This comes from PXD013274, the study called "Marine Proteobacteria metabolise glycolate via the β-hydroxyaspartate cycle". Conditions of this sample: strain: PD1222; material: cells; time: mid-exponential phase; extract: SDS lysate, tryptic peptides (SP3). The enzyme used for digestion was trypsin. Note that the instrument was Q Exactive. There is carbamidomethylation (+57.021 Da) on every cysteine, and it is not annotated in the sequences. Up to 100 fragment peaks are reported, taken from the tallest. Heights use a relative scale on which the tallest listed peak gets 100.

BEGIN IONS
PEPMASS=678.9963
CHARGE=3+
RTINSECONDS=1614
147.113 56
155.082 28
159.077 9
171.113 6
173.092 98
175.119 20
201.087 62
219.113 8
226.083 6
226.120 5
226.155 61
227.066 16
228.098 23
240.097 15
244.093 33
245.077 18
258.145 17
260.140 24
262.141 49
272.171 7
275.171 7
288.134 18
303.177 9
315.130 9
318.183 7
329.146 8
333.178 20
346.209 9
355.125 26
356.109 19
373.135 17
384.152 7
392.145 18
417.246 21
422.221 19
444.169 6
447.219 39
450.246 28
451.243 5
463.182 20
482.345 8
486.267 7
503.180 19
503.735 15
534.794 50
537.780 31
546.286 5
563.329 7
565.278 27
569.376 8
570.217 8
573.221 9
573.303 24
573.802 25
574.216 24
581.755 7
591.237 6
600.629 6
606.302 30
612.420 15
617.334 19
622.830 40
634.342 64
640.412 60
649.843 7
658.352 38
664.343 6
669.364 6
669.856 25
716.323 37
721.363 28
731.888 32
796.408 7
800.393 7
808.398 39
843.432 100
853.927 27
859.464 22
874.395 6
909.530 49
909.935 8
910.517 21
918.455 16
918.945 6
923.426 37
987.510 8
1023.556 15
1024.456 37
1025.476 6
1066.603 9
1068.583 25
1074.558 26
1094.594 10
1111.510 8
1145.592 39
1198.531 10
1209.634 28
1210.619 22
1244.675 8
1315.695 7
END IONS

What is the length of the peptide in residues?
19 residues.

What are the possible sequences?
AEQDEFAVASQNKAEAAQK (almost certain)

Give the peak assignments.
a2 = 173.09, b2 = 201.09, y1 = 147.11, y12^2 = 622.83, y11 = 1145.59, y13^2 = 658.35, y14^2 = 731.89, y10^2 = 537.78, y16^2 = 853.93, y10 = 1074.56, int EQD-H2O = 355.13, y11^2 isotope = 573.80, y11^2 = 573.30, y8 = 859.46, y4 = 417.25, int DEFA = 463.18, y6 = 617.33, int DEF = 392.15, y2-NH3 = 258.15, int EQD = 373.14, y3 = 346.21, b5 = 573.22, y9 = 987.51, y12 = 1244.68, b3 = 329.15, y15^2 = 796.41, y13-NH3^2 = 649.84, y13 = 1315.70, int FAV = 318.18, y2 = 275.17, b4 = 444.17, y5 = 546.29

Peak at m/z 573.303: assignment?
The m/z 573.303 peak is y11^2, meaning the last 11 residues (ASQNKAEAAQK), charge 2+.